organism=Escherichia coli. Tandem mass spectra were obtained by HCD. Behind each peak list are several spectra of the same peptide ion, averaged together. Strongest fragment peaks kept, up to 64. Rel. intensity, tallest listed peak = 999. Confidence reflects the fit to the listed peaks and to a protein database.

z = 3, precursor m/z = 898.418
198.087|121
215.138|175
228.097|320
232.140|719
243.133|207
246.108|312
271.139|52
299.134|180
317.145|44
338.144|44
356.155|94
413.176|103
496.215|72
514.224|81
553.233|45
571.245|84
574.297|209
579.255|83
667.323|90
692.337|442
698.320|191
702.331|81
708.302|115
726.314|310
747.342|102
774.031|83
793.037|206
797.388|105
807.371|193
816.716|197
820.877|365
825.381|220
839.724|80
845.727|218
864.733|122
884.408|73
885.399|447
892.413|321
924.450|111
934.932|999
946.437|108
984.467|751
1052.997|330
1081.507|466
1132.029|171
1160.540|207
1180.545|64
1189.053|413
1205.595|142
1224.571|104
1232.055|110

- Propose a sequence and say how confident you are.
  TGSAGGTGHVVEFC[+57.0215]GEAIRDLSMEGR [99%]

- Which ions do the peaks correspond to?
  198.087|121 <?>
215.138|175 <?>
228.097|320 <b3-H2O>
232.140|719 <y2>
243.133|207 <?>
246.108|312 <b3>
271.139|52 <?>
299.134|180 <b4-H2O>
317.145|44 <b4>
338.144|44 <?>
356.155|94 <b5-H2O>
413.176|103 <b6-H2O>
496.215|72 <?>
514.224|81 <b7-H2O>
553.233|45 <?>
571.245|84 <b8-H2O>
574.297|209 <y10^2+>
579.255|83 <y5>
667.323|90 <y12^2+>
692.337|442 <y6>
698.320|191 <a9>
702.331|81 <?>
708.302|115 <b9-H2O>
726.314|310 <b9>
747.342|102 <y13^2+>
774.031|83 <?>
793.037|206 <?>
797.388|105 <a10>
807.371|193 <y7>
816.716|197 <y23^3+>
820.877|365 <y14^2+>
825.381|220 <b10>
839.724|80 <?>
845.727|218 <y24^3+>
864.733|122 <y25^3+>
884.408|73 <?>
885.399|447 <y15^2+>
892.413|321 <parent-H2O^3+>
924.450|111 <b11>
934.932|999 <y16^2+>
946.437|108 <y8-NH3>
984.467|751 <y17^2+>
1052.997|330 <y18^2+>
1081.507|466 <y19^2+>
1132.029|171 <y20^2+>
1160.540|207 <y21^2+>
1180.545|64 <y22-NH3^2+>
1189.053|413 <y22^2+>
1205.595|142 <?>
1224.571|104 <y23^2+>
1232.055|110 <?>